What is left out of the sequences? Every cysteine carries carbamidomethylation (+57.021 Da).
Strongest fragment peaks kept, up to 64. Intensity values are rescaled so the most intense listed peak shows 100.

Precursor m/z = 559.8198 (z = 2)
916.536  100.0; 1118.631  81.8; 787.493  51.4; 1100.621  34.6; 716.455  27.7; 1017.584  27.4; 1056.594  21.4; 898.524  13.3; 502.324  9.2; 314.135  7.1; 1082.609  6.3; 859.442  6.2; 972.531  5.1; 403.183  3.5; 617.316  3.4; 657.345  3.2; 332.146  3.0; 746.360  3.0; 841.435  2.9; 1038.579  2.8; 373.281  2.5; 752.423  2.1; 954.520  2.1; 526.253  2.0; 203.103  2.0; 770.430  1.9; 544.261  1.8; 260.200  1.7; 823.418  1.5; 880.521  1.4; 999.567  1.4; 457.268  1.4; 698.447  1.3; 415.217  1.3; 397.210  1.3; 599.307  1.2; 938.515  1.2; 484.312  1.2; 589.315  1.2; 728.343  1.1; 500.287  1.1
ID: TTEAK(hib)ELIK
Confidence: high, 90%
Calculated mass: 1117.6231 Da | Intensity explained: 82% | Source protein: Fibrinogen gamma chain (Fgg, Q8VCM7) | Location: 79-87 | Measured neutral mass: 1117.625 Da | Residues the ladder does not order: none
Labelled peaks:
916.536  100.0 y7; 1118.631  81.8 p; 787.493  51.4 y6; 1100.621  34.6 ?; 716.455  27.7 y5; 1017.584  27.4 y8; 1056.594  21.4 ?; 898.524  13.3 y7-H2O; 502.324  9.2 y4; 314.135  7.1 b3-H2O; 1082.609  6.3 ?; 859.442  6.2 b7; 972.531  5.1 b8; 403.183  3.5 b4; 617.316  3.4 b5; 657.345  3.2 ?; 332.146  3.0 b3; 746.360  3.0 b6; 841.435  2.9 b7-H2O; 1038.579  2.8 ?; 373.281  2.5 y3; 752.423  2.1 ?; 954.520  2.1 b8-H2O; 526.253  2.0 ?; 203.103  2.0 b2; 770.430  1.9 ?; 544.261  1.8 int. EAK(hib)E; 260.200  1.7 y2; 823.418  1.5 ?; 880.521  1.4 ?; 999.567  1.4 y8-H2O; 457.268  1.4 int. K(hib)EL; 698.447  1.3 y5-H2O; 415.217  1.3 int. EAK(hib); 397.210  1.3 int. EAK(hib)-H2O; 599.307  1.2 b5-H2O; 938.515  1.2 ?; 484.312  1.2 y4-H2O; 589.315  1.2 ?; 728.343  1.1 b6-H2O; 500.287  1.1 y8-H2O++

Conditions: Sample: Mus musculus. Sample details: material: kidney. The digesting enzyme was trypsin. Mass spectrometer used: timsTOF Pro. Peaks come from MaxQuant's processed lists, in which most multiply charged fragments are given as 1+.